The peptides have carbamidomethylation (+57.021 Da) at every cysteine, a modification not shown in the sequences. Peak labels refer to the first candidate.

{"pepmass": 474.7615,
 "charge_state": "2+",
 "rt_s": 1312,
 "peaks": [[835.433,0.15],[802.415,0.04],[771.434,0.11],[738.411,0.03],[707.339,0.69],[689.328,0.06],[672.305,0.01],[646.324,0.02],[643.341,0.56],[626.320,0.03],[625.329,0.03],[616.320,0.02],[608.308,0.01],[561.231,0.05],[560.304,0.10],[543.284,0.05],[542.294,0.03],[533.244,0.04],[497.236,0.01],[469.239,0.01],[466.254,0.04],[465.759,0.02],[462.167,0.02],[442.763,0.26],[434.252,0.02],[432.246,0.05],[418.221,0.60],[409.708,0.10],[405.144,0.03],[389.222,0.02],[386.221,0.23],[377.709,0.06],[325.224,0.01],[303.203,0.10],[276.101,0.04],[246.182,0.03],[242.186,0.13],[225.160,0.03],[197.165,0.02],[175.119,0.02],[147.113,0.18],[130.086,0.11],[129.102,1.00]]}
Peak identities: 129.102 -> y1-H2O, 130.086 -> y1-NH3, 147.113 -> y1, 225.160 -> b2-NH3, 242.186 -> b2, 246.182 -> y2, 276.101 -> internal M[Oxidation]Q, 303.203 -> y3, 325.224 -> b3-CH4SO, 386.221 -> y7-CH4SO++, 389.222 -> b3, 405.144 -> internal M[Oxidation]QE, 409.708 -> y7-NH3++, 418.221 -> y7++, 432.246 -> y4, 442.763 -> p-CH4SO++, 462.167 -> internal M[Oxidation]QEG, 465.759 -> p-H2O++, 466.254 -> p-NH3++, 542.294 -> y5-H2O, 560.304 -> y5, 643.341 -> y6-CH4SO, 646.324 -> b5, 689.328 -> y6-H2O, 707.339 -> y6, 738.411 -> b7-CH4SO, 771.434 -> y7-CH4SO, 802.415 -> b7, 835.433 -> y7
Match: IKM[Oxidation]QEGVK
Confidence in the match: almost certain
Formula: C40H73N11O13S
Calculated monoisotopic mass: 947.5110 Da
Mass error: -2.7 ppm
Bond coverage: 7 of 7
Measured neutral mass: 947.508 Da

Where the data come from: The material is from Homo sapiens. Digestion protease: trypsin. Ions fragmented via HCD.